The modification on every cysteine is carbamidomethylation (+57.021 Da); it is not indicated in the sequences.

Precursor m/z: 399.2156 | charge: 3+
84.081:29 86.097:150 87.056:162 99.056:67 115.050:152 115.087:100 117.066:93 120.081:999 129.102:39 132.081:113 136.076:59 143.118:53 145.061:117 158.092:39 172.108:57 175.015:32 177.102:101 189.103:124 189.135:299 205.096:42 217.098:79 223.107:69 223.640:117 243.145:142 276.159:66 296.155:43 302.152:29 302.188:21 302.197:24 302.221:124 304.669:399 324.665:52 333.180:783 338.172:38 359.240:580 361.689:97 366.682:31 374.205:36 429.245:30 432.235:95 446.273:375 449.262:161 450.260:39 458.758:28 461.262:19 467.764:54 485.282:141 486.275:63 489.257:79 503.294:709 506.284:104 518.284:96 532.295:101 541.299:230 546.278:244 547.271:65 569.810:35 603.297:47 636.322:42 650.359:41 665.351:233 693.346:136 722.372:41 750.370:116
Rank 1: GGFR(me)GGFGSGIR(me) (prob. 90%)
Mods: methylation on R4 and methylation on R12; Monoisotopic mass: 1194.6258 Da; Cleavages seen: 11 of 11; Protein match: Small ribosomal subunit protein uS5 (RPS2, P15880); Location: 23-34; Organism: Homo sapiens
Ions assigned: y_1 +R(me) (189.14) | y_2 +I (302.22) | y_3 +G (359.24) | y_4 +S (446.27) | y_4^2 (223.64) | y_5 +G (503.29) | y_6 +F (650.36) | y_9^2 +R(me)GG (467.76) | y_10^2 +F (541.30) | y_11^2 +G (569.81) | b_2 +GG (115.05) | b_4 +FR(me) (432.24) | b_5 +G (489.26) | b_6 +G (546.28) | b_7 +F (693.35) | b_8 +G (750.37) | y_1-NH3 (172.11) | y_4-NH3 (429.25) | y_5-H2O (485.28) | y_5-H2O^2 (243.15) | y_9-H2O^2 (458.76) | y_10-H2O^2 (532.30) | b_7-H2O^2 (338.17) | b_8-H2O^2 (366.68) | a_2 (87.06) | a_5 (461.26) | a_6 (518.28) | a_7 (665.35) | a_8 (722.37) | internal GS-CO (117.07) | internal GS (145.06) | internal GF-CO (177.10) | internal GF (205.10) | L/I immonium (86.10) | F immonium (120.08)

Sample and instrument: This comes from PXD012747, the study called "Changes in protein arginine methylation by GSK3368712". Derived from Homo sapiens. Enzyme: trypsin. Frag. method: HCD.